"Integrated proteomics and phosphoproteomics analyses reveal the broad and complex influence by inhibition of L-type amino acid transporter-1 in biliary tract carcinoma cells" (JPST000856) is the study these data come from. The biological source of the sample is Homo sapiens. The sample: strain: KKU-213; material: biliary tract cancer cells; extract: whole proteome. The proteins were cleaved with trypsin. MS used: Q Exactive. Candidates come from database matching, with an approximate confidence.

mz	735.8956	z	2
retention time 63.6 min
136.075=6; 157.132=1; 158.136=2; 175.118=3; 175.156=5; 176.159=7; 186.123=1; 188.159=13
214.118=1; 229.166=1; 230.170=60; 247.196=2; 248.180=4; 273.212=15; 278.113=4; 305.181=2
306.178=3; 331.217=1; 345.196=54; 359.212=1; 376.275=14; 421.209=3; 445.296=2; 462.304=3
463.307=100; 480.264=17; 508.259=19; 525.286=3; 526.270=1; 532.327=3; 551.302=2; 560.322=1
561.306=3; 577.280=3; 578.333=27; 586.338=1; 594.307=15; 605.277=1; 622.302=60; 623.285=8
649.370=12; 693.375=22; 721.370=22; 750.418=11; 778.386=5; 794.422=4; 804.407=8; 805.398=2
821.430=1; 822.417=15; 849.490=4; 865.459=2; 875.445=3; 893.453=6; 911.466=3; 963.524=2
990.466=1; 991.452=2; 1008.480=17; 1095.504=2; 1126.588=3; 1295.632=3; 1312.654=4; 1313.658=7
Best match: (+229.16)-DYNVTAN(+0.98)SK(+229.16)
Estimated confidence: near certain
Elemental formula: C58[13C]8H105N13[15N]2O22; Monoisotopic mass: 1469.7768 Da; Precursor mass error: -0.1 ppm; Bond coverage: 8 of 8; Stretches of unproven order: none
Labelled peaks:
mz,ion
463.307,y2
230.170,tag ion
622.302,b3
345.196,b1
578.333,y3
721.370,b4
693.375,a4
508.259,b2
1008.480,b7
480.264,a2
594.307,a3
822.417,b5
376.275,y1
649.370,y4
750.418,y5
804.407,b5-H2O
893.453,b6
136.075,immonium Y
278.113,YN internal
794.422,a5
849.490,y6
875.445,b6-H2O
1126.588,y8
561.306,y3-NH3
991.452,b7-NH3
963.524,y7
865.459,a6
445.296,y2-H2O
805.398,b5-NH3
1095.504,b8
990.466,b7-H2O
605.277,b3-NH3
186.123,NV-CO internal
560.322,y3-H2O
214.118,NV internal